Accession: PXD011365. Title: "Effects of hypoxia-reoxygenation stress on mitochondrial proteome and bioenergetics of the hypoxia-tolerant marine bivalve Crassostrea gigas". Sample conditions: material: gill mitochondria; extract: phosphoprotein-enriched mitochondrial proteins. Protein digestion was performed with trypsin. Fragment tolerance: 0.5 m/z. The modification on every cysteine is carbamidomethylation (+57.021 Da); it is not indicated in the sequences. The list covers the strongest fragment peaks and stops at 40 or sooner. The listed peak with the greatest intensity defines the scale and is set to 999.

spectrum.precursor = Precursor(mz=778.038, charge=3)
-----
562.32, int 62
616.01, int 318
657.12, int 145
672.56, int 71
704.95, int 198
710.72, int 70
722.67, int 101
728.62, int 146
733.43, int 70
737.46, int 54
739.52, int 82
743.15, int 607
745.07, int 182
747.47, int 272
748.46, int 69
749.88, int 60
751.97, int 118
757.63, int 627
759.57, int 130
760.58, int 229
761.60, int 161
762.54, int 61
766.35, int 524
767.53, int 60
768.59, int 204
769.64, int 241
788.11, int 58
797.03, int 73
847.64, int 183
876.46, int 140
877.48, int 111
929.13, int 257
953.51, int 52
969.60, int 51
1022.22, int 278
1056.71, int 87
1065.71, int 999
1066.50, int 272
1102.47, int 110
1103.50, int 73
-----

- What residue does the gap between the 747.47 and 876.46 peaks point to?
  gap=128.99; residue=glutamate (E); residue mass=129.04

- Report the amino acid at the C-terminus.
  It is lysine (K).

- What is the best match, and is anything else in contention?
  TTSWYTHPQPGSIEGQGQTEK
How sure: 90%

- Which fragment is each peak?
  562.32 y5 | 616.01 y12²⁺ | 728.62 y14²⁺ | 747.47 y7 | 748.46 y7 isotope | 788.11 y15-H2O²⁺ | 797.03 y15²⁺ | 847.64 y16²⁺ | 876.46 y8 | 929.13 y17²⁺ | 969.60 b18-H2O²⁺ | 1022.22 y18²⁺ | 1056.71 y19-H2O²⁺ | 1065.71 y19²⁺ | 1102.47 b9 | 1103.50 b9 isotope

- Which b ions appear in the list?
  b9.

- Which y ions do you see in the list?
  y5, y7, y8, y12, y14, y15, y16, y17, y18 and y19.